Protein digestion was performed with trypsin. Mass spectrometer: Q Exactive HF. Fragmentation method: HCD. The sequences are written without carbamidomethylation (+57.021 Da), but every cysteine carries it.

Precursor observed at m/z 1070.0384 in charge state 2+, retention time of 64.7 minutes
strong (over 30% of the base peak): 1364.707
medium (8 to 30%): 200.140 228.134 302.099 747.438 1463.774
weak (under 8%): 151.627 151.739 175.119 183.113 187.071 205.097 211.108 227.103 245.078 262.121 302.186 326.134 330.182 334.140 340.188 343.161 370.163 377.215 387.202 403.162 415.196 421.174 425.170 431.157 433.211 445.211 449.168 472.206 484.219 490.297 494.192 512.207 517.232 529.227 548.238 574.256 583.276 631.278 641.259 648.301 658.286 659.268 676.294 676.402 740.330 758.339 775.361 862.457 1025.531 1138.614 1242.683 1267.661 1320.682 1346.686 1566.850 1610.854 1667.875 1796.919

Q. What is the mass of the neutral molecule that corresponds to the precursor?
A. The neutral mass is 2138.062 Da, from (m/z − 1.00728) × 2.

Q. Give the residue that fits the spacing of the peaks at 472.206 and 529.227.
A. The match is glycine (G): gap 57.021, residue mass 57.021.

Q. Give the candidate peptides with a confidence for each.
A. NLDEGFVPELYDASVLTTR, very high, 99%

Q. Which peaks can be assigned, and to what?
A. 175.119 [y1] | 377.215 [y3] | 490.297 [y4] | 676.402 [y6] | 747.438 [y7] | 862.457 [y8] | 1025.531 [y9] | 1138.614 [y10] | 1267.661 [y11] | 1364.707 [y12] | 1463.774 [y13] | 1610.854 [y14] | 1667.875 [y15] | 1796.919 [y16] | 228.134 [b2] | 343.161 [b3] | 472.206 [b4] | 529.227 [b5] | 676.294 [b6] | 775.361 [b7] | 1346.686 [y12-H2O] | 211.108 [b2-NH3] | 326.134 [b3-NH3] | 512.207 [b5-NH3] | 658.286 [b6-H2O] | 659.268 [b6-NH3] | 758.339 [b7-NH3] | 200.140 [a2] | 648.301 [a6] | 187.071 [internal EG] | 205.097 [internal GF] | 227.103 [internal PE] | 245.078 [internal DE] | 302.099 [internal DEG] | 334.140 [internal EGF] | 340.188 [internal PEL] | 433.211 [internal EGFV] | 449.168 [internal DEGF]

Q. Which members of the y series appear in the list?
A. y1, y3, y4, y6, y7, y8, y9, y10, y11, y12, y13, y14, y15 and y16.

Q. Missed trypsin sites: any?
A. None.